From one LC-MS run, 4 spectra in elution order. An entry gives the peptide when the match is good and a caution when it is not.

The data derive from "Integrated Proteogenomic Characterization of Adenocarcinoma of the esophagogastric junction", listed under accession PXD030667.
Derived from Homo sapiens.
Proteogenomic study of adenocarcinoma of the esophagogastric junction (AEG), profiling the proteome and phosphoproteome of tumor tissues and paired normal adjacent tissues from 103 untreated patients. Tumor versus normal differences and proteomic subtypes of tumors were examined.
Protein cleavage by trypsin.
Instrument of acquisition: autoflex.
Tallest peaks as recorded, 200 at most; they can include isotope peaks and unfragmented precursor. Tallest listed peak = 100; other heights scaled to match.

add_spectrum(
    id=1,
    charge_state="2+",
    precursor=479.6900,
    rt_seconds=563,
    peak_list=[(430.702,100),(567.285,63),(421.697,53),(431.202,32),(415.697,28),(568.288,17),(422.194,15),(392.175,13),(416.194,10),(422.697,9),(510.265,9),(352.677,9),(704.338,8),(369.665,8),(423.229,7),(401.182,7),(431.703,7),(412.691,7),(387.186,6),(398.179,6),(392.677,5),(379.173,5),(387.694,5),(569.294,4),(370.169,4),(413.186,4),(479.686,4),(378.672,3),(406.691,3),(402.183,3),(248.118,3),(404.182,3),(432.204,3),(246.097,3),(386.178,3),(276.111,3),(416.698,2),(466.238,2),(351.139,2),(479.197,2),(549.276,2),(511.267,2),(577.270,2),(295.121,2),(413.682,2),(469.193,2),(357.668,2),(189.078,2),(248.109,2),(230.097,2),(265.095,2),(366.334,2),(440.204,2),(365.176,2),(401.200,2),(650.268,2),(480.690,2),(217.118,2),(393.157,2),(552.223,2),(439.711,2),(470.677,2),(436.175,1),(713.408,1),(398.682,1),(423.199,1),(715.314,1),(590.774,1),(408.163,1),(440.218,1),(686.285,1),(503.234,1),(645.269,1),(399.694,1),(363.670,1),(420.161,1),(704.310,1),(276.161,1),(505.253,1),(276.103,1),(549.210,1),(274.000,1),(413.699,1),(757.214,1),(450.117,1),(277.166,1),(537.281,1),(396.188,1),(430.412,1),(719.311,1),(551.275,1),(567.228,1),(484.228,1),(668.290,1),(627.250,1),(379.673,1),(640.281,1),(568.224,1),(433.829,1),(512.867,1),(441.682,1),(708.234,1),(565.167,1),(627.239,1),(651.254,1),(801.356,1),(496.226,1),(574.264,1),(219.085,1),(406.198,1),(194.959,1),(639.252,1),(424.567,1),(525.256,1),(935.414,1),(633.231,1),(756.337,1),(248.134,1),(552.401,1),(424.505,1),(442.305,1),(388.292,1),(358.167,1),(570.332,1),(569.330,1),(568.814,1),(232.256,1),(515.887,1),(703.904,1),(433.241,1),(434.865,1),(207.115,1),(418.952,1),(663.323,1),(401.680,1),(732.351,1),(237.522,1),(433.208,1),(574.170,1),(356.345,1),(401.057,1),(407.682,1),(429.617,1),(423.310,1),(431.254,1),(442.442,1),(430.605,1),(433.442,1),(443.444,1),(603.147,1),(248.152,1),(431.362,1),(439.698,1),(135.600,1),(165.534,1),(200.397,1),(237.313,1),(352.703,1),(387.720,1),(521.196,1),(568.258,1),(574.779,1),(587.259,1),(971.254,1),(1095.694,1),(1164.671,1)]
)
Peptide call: SS[Phospho]HGSFTR
Reliability: 0.65
Alternative assignments: S[Phospho]SHGSFTR (0.35)
Peak annotations under the best match: 276.161 is y2, 351.139 is b4-H3PO4, 352.677 is y6^2, 387.186 is y7-H3PO4^2, 406.198 is y3-NH3, 423.229 is y3, 430.702 is p-H3PO4^2, 431.202 is p-H3PO4^2 isotope, 431.703 is p-H3PO4^2 2nd isotope, 432.204 is p-H3PO4^2 3rd isotope, 436.175 is y7^2, 470.677 is p-H2O^2, 479.686 is p^2, 510.265 is y4, 511.267 is y4 isotope, 549.276 is y5-H2O, 567.285 is y5, 568.288 is y5 isotope, 569.294 is y5 2nd isotope, 686.285 is b7-H3PO4, 704.338 is y6

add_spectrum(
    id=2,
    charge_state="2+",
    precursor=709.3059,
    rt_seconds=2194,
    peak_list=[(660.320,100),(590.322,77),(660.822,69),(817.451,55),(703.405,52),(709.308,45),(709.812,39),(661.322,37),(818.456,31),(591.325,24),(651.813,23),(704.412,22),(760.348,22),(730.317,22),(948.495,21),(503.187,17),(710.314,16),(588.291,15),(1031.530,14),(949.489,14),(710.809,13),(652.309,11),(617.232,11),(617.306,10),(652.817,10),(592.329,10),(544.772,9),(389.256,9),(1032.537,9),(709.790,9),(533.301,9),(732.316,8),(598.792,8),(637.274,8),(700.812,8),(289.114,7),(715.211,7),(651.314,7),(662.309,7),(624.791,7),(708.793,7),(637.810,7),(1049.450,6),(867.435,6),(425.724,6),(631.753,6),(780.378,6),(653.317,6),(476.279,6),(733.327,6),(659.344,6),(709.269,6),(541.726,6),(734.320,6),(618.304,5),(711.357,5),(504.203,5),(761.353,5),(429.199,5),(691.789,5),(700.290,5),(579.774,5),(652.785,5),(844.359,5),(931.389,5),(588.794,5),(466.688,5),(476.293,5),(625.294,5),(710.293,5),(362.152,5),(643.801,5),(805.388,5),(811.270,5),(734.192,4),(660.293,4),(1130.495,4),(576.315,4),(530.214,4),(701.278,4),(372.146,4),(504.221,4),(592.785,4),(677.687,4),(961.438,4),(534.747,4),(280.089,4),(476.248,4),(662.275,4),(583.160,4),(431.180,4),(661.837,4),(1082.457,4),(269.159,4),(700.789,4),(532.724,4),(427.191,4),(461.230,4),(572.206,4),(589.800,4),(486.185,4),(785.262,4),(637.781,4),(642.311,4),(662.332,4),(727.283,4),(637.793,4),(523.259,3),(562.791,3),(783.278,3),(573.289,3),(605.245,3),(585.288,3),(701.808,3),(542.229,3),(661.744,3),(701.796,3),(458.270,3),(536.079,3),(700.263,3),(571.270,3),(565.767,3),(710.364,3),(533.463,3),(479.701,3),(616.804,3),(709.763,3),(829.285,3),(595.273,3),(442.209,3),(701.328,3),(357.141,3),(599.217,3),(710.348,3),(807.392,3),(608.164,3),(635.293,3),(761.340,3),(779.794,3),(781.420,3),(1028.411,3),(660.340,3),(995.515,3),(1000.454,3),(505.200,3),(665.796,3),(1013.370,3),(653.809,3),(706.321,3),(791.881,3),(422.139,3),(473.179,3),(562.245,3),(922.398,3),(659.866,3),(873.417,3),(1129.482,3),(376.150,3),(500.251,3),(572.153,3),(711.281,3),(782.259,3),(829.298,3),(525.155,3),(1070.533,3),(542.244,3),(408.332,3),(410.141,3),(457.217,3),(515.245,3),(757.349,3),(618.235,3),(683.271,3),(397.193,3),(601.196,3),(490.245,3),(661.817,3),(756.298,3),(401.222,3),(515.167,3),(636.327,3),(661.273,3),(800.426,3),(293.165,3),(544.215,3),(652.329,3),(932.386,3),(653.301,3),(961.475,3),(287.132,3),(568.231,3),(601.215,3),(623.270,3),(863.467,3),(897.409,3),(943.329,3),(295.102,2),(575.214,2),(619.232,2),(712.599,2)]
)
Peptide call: SGSGT[Phospho]MNLGGSLTR
Reliability: 0.95
Alternative assignments: n/a
Peak annotations: 289.114 is b4, 372.146 is b5-H3PO4, 389.256 is y3, 458.270 is y4-H2O, 476.279 is y4, 503.187 is b6-H3PO4, 533.301 is y5, 544.772 is y11-H3PO4^2, 573.289 is y6-NH3, 583.160 is b6-H2O, 588.291 is y12-H3PO4^2, 588.794 is y12-H3PO4^2 isotope, 590.322 is y6, 591.325 is y6 isotope, 592.329 is y6 2nd isotope, 616.804 is y13-H3PO4^2, 617.232 is b7-H3PO4, 618.235 is b7-H3PO4 isotope, 637.274 is y12^2, 637.781 is y12^2 isotope, 660.320 is p-H3PO4^2, 660.822 is p-H3PO4^2 isotope, 661.322 is p-H3PO4^2 2nd isotope, 665.796 is y13^2, 700.290 is p-H2O^2, 700.789 is p-H2O^2 isotope, 703.405 is y7, 704.412 is y7 isotope, 709.308 is p^2, 709.812 is p^2 isotope, 710.314 is p^2 2nd isotope, 710.809 is p^2 3rd isotope, 715.211 is b7, 730.317 is b8-H3PO4, 800.426 is y8-NH3, 811.270 is b8-NH3, 817.451 is y8, 818.456 is y8 isotope, 844.359 is b10-H3PO4, 931.389 is b11-H3PO4, 932.386 is b11-H3PO4 isotope, 948.495 is y9, 1031.530 is y10-H3PO4, 1032.537 is y10-H3PO4 isotope

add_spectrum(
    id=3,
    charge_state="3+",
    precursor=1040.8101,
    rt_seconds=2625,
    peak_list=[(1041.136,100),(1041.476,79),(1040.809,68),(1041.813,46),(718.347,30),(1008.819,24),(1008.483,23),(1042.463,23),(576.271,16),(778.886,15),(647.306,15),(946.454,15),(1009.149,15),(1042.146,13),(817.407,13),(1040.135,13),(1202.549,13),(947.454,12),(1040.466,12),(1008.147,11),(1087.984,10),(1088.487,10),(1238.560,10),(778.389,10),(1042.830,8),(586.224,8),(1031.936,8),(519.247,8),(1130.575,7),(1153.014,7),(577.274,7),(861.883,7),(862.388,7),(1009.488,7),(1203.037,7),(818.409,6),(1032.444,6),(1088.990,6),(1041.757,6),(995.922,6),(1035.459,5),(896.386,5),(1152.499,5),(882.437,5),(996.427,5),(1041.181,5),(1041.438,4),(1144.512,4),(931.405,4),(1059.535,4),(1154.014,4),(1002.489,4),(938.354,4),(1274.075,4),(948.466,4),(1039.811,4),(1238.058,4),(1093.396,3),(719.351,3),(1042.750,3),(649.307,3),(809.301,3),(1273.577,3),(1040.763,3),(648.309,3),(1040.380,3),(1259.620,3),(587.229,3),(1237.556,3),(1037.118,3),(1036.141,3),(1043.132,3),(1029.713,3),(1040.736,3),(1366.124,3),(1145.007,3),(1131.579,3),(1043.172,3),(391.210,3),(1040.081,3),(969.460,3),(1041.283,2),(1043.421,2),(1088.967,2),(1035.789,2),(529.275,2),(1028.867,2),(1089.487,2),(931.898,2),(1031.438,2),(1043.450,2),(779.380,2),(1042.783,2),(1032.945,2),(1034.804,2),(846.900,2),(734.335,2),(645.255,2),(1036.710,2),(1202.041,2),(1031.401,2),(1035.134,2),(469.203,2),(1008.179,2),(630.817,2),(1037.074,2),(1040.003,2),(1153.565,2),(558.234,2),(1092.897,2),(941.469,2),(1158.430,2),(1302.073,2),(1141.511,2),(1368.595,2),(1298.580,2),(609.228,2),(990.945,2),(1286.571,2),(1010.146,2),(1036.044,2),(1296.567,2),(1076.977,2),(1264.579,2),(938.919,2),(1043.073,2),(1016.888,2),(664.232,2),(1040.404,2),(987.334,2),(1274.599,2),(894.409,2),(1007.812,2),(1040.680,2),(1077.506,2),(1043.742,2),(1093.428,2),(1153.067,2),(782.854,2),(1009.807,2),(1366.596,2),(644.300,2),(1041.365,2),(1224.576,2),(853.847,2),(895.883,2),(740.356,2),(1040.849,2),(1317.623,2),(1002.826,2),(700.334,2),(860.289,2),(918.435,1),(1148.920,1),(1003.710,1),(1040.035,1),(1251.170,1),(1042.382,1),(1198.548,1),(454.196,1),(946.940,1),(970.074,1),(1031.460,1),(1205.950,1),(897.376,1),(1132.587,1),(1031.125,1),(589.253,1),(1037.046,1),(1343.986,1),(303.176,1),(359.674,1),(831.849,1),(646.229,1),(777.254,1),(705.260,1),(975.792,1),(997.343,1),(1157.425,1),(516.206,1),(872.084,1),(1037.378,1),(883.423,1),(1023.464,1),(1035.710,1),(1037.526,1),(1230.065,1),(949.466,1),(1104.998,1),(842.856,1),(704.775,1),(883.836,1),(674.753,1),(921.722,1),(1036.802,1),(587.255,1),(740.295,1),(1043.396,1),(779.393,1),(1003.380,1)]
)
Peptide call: RVSGEPQQSGDGSLS[Phospho]PQAEAIEVAAGESAGR
Reliability: 0.90
Alternative assignments: RVSGEPQQSGDGS[Phospho]LSPQAEAIEVAAGESAGR (0.05)
Peak annotations under the best match: 303.176 is y3, 359.674 is y8^2, 519.247 is y5, 529.275 is b5, 576.271 is y6, 577.274 is y6 isotope, 647.306 is y7, 648.309 is y7 isotope, 700.334 is y8-H2O, 718.347 is y8, 719.351 is y8 isotope, 734.335 is b15-H3PO4^2, 778.389 is y16^2, 778.886 is y16^2 isotope, 779.393 is y16^2 2nd isotope, 782.854 is b16-H3PO4^2, 817.407 is y9, 818.409 is y9 isotope, 831.849 is b16^2, 846.900 is b17-H3PO4^2, 861.883 is y17^2, 862.388 is y17^2 isotope, 882.437 is b8, 895.883 is b17^2, 918.435 is y18^2, 931.405 is b18^2, 941.469 is y20-H3PO4^2, 946.454 is y10, 946.940 is b19-H3PO4^2, 947.454 is y10 isotope, 948.466 is y10 2nd isotope, 949.466 is y10 3rd isotope, 969.460 is b9, 995.922 is b19^2, 996.427 is b19^2 isotope, 1008.147 is p-H3PO4^3, 1008.483 is b10-H2O, 1009.488 is b10-H2O isotope, 1031.438 is b20^2, 1034.804 is p-H2O^3, 1035.134 is p-H2O^3 isotope, 1040.809 is p^3, 1041.136 is p^3 isotope, 1059.535 is y11, 1087.984 is b21^2, 1088.487 is b21^2 isotope, 1088.990 is b21^2 2nd isotope, 1089.487 is b21^2 3rd isotope, 1130.575 is y12, 1131.579 is y12 isotope, 1132.587 is y12 2nd isotope, 1141.511 is b11, 1152.499 is b22^2, 1153.067 is b23-H3PO4^2, 1153.565 is b23-H3PO4^2 isotope, 1198.548 is b12, 1202.041 is b23^2, 1237.556 is b24^2, 1238.058 is b24^2 isotope, 1238.560 is b24^2 2nd isotope, 1259.620 is y13, 1264.579 is b25-NH3^2, 1296.567 is y26^2, 1366.124 is b27^2

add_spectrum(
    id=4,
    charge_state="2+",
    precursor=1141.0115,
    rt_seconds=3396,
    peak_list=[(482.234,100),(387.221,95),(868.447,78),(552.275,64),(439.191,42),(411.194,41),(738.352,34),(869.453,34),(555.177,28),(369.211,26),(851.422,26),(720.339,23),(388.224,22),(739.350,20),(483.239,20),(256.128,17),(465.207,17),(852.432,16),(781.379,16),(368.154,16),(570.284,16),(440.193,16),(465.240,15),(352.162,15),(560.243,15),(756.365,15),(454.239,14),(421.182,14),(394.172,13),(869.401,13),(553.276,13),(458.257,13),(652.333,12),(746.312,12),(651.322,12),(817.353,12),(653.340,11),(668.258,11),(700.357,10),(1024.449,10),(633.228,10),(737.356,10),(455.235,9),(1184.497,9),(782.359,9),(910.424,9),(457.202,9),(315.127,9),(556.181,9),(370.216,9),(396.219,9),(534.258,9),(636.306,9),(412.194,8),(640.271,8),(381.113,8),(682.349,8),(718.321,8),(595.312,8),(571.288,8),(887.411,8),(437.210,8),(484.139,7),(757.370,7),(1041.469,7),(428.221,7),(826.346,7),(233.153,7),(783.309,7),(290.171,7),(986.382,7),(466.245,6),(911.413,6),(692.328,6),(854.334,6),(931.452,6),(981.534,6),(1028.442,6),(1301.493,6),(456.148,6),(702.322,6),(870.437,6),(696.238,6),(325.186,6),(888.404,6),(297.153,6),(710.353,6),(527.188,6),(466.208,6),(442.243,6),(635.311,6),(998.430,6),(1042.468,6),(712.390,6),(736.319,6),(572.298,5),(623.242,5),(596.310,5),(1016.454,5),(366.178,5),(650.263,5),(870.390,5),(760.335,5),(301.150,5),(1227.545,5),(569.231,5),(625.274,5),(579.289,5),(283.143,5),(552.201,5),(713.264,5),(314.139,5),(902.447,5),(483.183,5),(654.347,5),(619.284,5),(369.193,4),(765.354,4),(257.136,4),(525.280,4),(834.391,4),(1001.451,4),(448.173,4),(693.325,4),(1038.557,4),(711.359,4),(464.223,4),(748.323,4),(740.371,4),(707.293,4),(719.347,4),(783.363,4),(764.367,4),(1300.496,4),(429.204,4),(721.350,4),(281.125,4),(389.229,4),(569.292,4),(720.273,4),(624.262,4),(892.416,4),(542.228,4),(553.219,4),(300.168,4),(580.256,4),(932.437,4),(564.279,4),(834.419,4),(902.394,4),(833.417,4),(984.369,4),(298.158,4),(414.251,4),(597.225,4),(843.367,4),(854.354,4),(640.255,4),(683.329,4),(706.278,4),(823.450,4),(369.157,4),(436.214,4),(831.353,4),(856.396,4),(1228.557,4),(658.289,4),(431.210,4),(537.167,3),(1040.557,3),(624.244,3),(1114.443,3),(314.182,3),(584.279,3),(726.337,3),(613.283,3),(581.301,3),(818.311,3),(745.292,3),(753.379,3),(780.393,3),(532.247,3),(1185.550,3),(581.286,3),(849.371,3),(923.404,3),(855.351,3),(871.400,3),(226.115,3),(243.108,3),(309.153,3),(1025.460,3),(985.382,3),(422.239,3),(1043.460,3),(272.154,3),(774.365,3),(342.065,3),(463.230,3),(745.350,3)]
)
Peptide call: S[Phospho]SSAAALWMEEGLPAQNAPGTL
Reliability: 0.55
Alternative assignments: SSS[Phospho]AAALWMEEGLPAQNAPGTL (0.30); SS[Phospho]SAAALWMEEGLPAQNAPGTL (0.15)
Peak annotations under the best match: 226.115 is APG internal, 256.128 is PGT internal, 272.154 is y3-H2O, 290.171 is y3, 297.153 is PAQ internal, 301.150 is SAAA internal, 315.127 is b4-H3PO4, 342.065 is b3, 369.211 is y4-H2O, 370.216 is y4-H2O isotope, 387.221 is y4, 388.224 is y4 isotope, 389.229 is y4 2nd isotope, 411.194 is PAQN internal, 412.194 is PAQN internal isotope, 431.210 is LWM internal, 442.243 is AALW internal, 456.148 is a5, 457.202 is b6-H3PO4, 458.257 is y5, 482.234 is PAQNA internal, 483.239 is PAQNA internal isotope, 484.139 is b5, 537.167 is b6-H2O, 555.177 is b6, 556.181 is b6 isotope, 570.284 is b7-H3PO4, 571.288 is b7-H3PO4 isotope, 668.258 is b7, 682.349 is y7-H2O, 683.329 is y7-NH3, 700.357 is y7, 753.379 is y8-H2O, 756.365 is b8-H3PO4, 757.370 is b8-H3PO4 isotope, 826.346 is a8, 851.422 is y9-NH3, 852.432 is y9-NH3 isotope, 854.334 is b8, 868.447 is y9, 869.453 is y9 isotope, 887.411 is b9-H3PO4, 981.534 is y10, 1016.454 is b10-H3PO4, 1038.557 is y11, 1300.496 is b12, 1301.493 is b12 isotope